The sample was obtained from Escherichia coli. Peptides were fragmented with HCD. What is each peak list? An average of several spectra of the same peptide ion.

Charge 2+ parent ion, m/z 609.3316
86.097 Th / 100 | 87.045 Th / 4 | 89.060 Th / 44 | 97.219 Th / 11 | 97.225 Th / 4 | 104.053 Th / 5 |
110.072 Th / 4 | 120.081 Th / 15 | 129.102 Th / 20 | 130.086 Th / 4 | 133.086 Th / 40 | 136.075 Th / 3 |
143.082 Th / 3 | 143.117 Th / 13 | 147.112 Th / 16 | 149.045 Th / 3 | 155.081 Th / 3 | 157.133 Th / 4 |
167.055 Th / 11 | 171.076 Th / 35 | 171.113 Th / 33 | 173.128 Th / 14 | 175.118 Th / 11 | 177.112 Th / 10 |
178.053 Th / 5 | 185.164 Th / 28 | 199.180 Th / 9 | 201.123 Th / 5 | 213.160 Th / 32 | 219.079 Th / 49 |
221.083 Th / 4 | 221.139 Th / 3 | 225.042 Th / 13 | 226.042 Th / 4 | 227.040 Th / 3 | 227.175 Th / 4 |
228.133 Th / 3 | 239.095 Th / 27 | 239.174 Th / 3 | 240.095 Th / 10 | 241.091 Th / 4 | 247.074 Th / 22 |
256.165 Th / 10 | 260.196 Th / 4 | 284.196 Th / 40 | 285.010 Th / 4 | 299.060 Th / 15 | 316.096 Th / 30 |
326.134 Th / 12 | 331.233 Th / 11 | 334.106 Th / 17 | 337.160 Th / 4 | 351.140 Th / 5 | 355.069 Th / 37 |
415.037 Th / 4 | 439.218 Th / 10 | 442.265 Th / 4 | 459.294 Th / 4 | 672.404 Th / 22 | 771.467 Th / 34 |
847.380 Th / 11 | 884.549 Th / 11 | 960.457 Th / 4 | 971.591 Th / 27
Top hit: DMSLVNVQALK
Certainty: very strong
PTMs: none | Chemical formula: C52H92N14O17S | Calculated mass: 1216.6486 Da | Intensity explained: 39% | Species: Escherichia coli
What each peak is: y1 = 147.112 | y2 = 260.196 | y3 = 331.233 | y4 = 459.294 | y6 = 672.404 | y7 = 771.467 | y8 = 884.549 | y9 = 971.591 | b2 = 247.074 | b3 = 334.106 | y1-18 = 129.102 | y1-17 = 130.086 | y4-17 = 442.265 | b3-18 = 316.096 | a2 = 219.079 | imm(L/I) = 86.097 | imm(M) = 104.053